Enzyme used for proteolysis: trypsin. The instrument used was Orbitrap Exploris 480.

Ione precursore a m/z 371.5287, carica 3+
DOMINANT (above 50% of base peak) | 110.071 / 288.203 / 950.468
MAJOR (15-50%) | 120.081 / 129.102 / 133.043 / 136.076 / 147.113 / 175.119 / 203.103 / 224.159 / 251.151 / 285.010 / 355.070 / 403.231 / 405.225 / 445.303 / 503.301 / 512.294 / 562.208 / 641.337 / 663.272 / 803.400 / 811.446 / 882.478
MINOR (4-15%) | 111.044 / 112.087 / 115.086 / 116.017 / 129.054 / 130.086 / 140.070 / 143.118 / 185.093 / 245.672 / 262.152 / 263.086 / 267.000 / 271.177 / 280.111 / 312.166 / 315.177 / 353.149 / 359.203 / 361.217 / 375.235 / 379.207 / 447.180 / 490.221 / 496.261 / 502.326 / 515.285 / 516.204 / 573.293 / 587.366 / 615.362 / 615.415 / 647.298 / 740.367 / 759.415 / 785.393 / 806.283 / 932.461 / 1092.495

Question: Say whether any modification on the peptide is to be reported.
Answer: The answer is no.

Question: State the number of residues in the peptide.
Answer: Residue count: 10.

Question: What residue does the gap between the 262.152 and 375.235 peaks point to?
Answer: A residue mass of 113.084, that of leucine or isoleucine (L/I), matches the observed gap of 113.083.

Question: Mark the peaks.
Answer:
110.071	imm H
112.087	imm R-NH3
175.119	y1+
203.103	a2+
262.152	y2+
312.166	y5-H2O++
375.235	y3+
512.294	y4+
641.337	y5+
811.446	y7+
882.478	y8+

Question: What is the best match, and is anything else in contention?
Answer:
1) TEAGLEHISR - confident

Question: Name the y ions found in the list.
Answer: y1, y2, y3, y4, y5, y7 and y8.